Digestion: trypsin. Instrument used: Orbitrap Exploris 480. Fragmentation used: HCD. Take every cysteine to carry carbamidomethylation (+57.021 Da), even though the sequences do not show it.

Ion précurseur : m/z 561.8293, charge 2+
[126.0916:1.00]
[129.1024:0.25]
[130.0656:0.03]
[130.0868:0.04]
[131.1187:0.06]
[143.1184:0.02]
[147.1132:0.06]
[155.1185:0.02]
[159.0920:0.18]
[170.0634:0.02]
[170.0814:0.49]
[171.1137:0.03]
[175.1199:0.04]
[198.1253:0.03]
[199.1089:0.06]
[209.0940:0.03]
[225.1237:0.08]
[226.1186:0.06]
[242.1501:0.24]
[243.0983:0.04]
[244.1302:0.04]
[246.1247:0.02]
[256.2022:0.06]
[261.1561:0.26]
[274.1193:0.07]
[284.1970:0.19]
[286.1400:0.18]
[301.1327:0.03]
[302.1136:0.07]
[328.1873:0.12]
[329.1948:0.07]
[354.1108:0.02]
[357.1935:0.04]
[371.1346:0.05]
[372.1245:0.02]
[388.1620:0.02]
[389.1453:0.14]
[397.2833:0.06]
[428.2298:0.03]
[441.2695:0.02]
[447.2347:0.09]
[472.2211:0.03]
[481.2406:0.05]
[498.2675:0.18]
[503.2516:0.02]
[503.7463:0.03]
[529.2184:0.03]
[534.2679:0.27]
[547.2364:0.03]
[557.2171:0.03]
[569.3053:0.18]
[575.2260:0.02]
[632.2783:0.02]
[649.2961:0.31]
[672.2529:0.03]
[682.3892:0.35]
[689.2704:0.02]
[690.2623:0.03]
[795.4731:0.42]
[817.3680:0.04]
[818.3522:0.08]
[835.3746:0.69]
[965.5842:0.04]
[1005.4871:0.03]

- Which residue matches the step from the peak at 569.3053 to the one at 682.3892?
  Observed 113.0839, residue mass 113.0841, matched to leucine or isoleucine (L/I).

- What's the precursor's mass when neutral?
  The neutral mass is 1121.644 Da, from (m/z − 1.00728) × 2.

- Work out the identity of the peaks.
  * 175.1199 = y1
* 328.1873 = b2
* 441.2695 = b3
* 481.2406 = y4-NH3
* 498.2675 = y4
* 569.3053 = y5
* 682.3892 = y6
* 795.4731 = y7

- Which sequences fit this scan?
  {"IK[Malonyl]IIAPPER": 0.99}